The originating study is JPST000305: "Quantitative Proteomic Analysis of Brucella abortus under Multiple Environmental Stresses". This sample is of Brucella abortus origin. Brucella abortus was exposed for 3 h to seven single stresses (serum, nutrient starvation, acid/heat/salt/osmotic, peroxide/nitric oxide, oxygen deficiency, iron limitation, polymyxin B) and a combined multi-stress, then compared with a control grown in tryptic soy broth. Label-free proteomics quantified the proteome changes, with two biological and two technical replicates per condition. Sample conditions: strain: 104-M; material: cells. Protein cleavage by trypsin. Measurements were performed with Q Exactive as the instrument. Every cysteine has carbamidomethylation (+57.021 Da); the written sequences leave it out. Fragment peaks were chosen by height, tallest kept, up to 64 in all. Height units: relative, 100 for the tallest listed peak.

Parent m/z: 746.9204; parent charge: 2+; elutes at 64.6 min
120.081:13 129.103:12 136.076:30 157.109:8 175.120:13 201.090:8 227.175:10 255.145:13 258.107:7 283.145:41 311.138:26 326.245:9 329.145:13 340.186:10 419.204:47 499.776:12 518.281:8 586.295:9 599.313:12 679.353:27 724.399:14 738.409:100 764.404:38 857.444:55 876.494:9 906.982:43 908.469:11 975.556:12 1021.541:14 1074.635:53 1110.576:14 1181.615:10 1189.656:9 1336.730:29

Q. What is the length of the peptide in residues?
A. Residues: 12.

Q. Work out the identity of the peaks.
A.
120.081 immonium F
136.076 immonium Y
157.109 y1-H2O
175.120 y1
227.175 int. LL
255.145 y2-NH3
419.204 b3
518.281 b4
738.409 p-NH3²⁺
876.494 y7
908.469 b7
975.556 y8
1021.541 b8
1074.635 y9
1189.656 y10
1336.730 y11

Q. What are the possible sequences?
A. RFDVVYQLLSPR (99%)

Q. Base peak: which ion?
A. At m/z 738.409: p-NH3²⁺, corresponding to the whole peptide after loss of ammonia.

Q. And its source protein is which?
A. NADH-quinone oxidoreductase subunit C (nuoC, Q57DU9), residues 72 to 83.

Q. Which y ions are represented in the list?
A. y1, y7, y8, y9, y10 and y11.

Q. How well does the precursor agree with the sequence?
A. A theoretical m/z of 746.9172 puts the error at +4.3 ppm.